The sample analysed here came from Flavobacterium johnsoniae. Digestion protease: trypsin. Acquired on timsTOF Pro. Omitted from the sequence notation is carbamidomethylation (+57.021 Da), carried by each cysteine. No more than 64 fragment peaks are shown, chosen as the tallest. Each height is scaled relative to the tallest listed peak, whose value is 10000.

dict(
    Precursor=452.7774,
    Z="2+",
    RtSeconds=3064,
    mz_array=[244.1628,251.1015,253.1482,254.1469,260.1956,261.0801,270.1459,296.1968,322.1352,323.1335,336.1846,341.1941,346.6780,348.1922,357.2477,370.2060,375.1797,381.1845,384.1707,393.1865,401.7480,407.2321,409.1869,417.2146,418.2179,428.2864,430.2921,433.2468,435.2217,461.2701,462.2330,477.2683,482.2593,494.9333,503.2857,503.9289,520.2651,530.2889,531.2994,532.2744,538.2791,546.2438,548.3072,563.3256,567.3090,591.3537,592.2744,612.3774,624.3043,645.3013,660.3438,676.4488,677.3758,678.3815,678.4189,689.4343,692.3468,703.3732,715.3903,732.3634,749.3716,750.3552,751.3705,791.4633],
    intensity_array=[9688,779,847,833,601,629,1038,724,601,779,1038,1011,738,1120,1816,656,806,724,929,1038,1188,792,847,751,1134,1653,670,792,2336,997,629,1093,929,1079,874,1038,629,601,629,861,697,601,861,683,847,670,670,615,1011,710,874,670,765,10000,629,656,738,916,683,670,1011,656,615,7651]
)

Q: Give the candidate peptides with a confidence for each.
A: ILSYALPK - 0.99

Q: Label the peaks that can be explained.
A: 244.1628: y2, 357.2477: y3, 428.2864: y4, 591.3537: y5, 678.3815: y6, 791.4633: y7, 477.2683: b4, 548.3072: b5, 296.1968: b3-H2O, 530.2889: b5-H2O, 251.1015: int SY, 348.1922: int YAL, 435.2217: int LSYA
Probably mixed in: SKPHLNIGTIGHVDHGK [z=4] - 341.1941: y3, 563.3256: b5, 677.3758: b6, 692.3468: y6, 749.3716: y7